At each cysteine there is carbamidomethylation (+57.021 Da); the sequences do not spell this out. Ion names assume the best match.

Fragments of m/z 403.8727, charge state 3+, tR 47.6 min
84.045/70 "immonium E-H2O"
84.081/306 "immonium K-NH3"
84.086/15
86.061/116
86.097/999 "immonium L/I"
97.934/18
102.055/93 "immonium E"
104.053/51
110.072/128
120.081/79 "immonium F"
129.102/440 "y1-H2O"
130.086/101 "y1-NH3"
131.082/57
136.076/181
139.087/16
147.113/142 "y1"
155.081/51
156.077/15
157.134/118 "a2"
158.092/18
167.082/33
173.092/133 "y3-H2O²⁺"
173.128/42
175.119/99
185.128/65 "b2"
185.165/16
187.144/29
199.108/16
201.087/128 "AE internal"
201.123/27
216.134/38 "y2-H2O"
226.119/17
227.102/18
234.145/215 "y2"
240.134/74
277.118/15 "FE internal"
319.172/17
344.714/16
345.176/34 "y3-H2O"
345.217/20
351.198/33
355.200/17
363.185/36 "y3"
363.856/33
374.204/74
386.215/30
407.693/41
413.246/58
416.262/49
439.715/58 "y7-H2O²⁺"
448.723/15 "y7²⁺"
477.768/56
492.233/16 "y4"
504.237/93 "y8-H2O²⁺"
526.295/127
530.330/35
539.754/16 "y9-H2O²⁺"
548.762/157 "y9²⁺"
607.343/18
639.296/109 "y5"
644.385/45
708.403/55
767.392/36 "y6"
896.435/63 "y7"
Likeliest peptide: IAEEKFEESK, probability 99%
PTMs: none; Theoretical neutral mass: 1208.5925 Da; Precursor error: +3.1 ppm; Bonds covered: 9 of 9; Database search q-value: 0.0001; Protein match: Endophilin-A (NEMVEDRAFT_v1g194841, A7SYP4); Precursor neutral mass: 1208.596 Da; Residues the ladder does not order: none

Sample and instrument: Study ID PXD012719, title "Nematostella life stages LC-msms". Species sampled: Nematostella vectensis. Enzyme: trypsin. Mass spectrometer: Q Exactive. Fragmentation method: HCD.